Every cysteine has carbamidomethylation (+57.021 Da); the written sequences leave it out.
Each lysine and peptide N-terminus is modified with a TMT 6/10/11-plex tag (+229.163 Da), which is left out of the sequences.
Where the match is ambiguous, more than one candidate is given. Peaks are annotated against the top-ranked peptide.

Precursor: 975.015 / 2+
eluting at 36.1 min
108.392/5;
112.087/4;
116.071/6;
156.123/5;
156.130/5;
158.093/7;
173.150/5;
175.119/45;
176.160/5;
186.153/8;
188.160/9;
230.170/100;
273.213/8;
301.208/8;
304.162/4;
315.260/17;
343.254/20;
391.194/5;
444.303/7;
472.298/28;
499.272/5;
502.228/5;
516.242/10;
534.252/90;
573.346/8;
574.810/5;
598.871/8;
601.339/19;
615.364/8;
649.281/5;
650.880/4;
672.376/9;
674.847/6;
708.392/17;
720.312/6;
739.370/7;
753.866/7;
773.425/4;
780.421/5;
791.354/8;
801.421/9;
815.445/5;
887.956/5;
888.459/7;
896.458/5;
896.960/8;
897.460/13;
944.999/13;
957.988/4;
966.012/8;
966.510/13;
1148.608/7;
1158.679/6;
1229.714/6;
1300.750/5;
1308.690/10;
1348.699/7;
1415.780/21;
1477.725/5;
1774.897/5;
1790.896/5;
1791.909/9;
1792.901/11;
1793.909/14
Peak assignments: y1 at 175.119 | y2 at 304.162 | y3 at 391.194 | y4 at 534.252 | y5 at 649.281 | y6 at 720.312 | y7 at 791.354 | y8 at 1148.608 | y8^2 at 574.810 | y10 at 1348.699 | y10^2 at 674.847 | y11 at 1477.725 | y11^2 at 739.370 | b1 at 343.254 | b2 at 472.298 | b3 at 601.339 | b4 at 672.376 | b5 at 801.421 | b6 at 1158.679 | b7 at 1229.714 | b7^2 at 615.364 | b8 at 1300.750 | b8^2 at 650.880 | b9 at 1415.780 | b9^2 at 708.392 | b12 at 1774.897 | b12^2 at 887.956 | y1-NH3 at 158.093 | y4-H2O at 516.242 | a1 at 315.260 | a2 at 444.303 | a3 at 573.346 | a5 at 773.425 | prec-H2O^2 at 966.012 | prec-NH3^2 at 966.510 | immonium R-NH3 at 112.087 | intact tag at 230.170 | b12^2 13C at 888.459
Best hit: LEEAEKAADE[Methyl]SER (90%)
PTMs: methylation on E10
Share of listed intensity explained: 74%
Bonds covered: 12 of 12
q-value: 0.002
Order not shown by the fragments: none

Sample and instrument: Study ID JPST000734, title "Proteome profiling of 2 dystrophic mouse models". The biological material was derived from Mus musculus. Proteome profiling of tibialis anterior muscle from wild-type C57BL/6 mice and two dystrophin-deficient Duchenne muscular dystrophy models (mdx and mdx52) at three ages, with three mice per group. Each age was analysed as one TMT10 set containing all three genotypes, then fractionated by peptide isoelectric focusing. Experimental condition: strain: C57BL/6 background; material: tibialis anterior muscle; health: mixed: healthy and Duchenne muscular dystrophy models; time: 16 weeks of age; multiplexed genotypes: wild type, mdx, mdx52 (3 mice each); fraction: IEF fraction 31. Proteins were subjected to digestion with trypsin. MS/MS on Q Exactive, fragmentation by HCD.